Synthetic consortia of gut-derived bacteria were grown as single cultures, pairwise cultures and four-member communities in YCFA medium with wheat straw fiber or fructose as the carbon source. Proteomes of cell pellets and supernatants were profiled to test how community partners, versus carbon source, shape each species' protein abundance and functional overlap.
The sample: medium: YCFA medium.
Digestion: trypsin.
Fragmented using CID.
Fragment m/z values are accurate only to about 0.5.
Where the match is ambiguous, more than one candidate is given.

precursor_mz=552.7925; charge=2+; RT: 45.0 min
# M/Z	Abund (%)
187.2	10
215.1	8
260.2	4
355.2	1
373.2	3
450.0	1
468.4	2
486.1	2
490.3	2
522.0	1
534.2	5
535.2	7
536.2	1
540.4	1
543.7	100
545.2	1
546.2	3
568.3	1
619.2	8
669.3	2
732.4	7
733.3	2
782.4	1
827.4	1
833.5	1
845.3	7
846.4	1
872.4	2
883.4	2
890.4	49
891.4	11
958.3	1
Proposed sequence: TLGTIEDDIK - confident, 99%
Mods: none
Calculated monoisotopic mass: 1103.5710 Da
Intensity explained: 85%
Backbone bonds with an ion: 4 of 9
Species: Butyrivibrio fibrisolvens
Order not shown by the fragments: T1-L2, G3-T4, E6-D8, I9-K10
Fragment ions:
187.2 a(2)
215.1 b(2)
260.2 y(2)
373.2 b(4)
486.1 b(5)
543.7 parent-H2O(2+)
619.2 y(5)
732.4 y(6)
733.3 y(6) 13C
845.3 b(8)
846.4 b(8) 13C
872.4 y(8)-H2O
890.4 y(8)
891.4 y(8) 13C